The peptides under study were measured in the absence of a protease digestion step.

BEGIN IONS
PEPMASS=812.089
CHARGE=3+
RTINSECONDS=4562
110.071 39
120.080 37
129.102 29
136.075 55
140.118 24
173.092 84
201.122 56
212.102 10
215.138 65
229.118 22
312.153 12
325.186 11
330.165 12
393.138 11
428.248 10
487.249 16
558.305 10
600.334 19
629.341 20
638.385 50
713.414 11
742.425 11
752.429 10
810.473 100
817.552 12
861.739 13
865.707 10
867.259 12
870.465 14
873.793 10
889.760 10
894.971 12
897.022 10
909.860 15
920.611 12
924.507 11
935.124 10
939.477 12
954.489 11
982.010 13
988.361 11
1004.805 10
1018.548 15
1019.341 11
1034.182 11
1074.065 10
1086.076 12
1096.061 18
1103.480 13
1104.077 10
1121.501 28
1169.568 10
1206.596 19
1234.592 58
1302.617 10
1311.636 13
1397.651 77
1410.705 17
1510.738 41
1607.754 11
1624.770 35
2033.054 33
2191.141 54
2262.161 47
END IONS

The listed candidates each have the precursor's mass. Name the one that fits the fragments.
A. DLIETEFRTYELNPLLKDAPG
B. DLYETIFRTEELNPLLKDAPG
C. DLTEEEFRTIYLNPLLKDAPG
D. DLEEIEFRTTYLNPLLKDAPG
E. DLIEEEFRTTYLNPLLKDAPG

Answer: C

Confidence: confident
Peak assignments: F immonium at 120.08, Y immonium at 136.08, y2 at 173.09, a2 at 201.12, internal NP at 212.10, internal LT at 215.14, b2 at 229.12, b3-H2O at 312.15, internal LNP at 325.19, b3 at 330.17, internal LKDA at 428.25, y5 at 487.25, y6 at 600.33, internal PLLKDA at 638.39, y7 at 713.41, y8 at 810.47, y9 at 924.51, b18²⁺ at 1096.06, b9 at 1121.50, a10 at 1206.60, b10 at 1234.59, b11 at 1397.65, b12 at 1510.74, b13-NH3 at 1607.75, b13 at 1624.77, b18 at 2191.14, b19 at 2262.16